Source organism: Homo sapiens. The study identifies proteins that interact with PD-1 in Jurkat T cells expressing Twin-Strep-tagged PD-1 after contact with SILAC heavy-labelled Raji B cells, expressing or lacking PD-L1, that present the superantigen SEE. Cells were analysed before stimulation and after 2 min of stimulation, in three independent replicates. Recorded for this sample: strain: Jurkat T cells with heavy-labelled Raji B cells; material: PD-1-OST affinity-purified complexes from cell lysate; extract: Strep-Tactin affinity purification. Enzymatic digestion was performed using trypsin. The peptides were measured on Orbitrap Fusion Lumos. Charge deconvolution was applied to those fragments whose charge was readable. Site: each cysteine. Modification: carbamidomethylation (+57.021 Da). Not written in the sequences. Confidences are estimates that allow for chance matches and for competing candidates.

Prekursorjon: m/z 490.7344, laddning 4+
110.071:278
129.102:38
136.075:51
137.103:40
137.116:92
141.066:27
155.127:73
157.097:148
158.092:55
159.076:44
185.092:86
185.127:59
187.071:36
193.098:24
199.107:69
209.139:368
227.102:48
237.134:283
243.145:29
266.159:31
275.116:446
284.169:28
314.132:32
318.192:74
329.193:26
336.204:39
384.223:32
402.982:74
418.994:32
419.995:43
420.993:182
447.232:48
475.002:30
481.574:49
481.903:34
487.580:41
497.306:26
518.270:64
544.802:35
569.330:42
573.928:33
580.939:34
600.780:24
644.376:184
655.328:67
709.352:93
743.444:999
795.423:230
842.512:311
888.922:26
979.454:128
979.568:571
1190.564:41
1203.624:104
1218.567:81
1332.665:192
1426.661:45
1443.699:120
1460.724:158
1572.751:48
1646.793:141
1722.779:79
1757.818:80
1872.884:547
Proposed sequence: SPEGEQEDR(+10)PGLHAYEK(+8) - 0.99
Mods: a heavy SILAC label on R9 and a heavy SILAC label on K17 | Precursor error: -0.2 ppm | Share of listed intensity explained: 32% | Cleavages seen: 12 of 16 | From protein: Lymphocyte-specific protein 1 (LSP1, P33241) | Observed mass: 1958.908 Da | Stretches of unproven order: G4-E5, R9-L12
Ions assigned: 110.071 [immonium H] | 136.075 [immonium Y] | 137.116 [y1-H2O] | 155.127 [y1] | 157.097 [a2] | 185.092 [b2] | 266.159 [y2-H2O] | 284.169 [y2] | 314.132 [b3] | 447.232 [y3] | 487.580 [y12³⁺] | 518.270 [y4] | 544.802 [y9²⁺] | 655.328 [y5] | 1203.624 [y10] | 1332.665 [y11] | 1443.699 [y12-NH3] | 1460.724 [y12] | 1572.751 [y13-NH3] | 1646.793 [y14] | 1757.818 [y15-H2O] | 1872.884 [y16]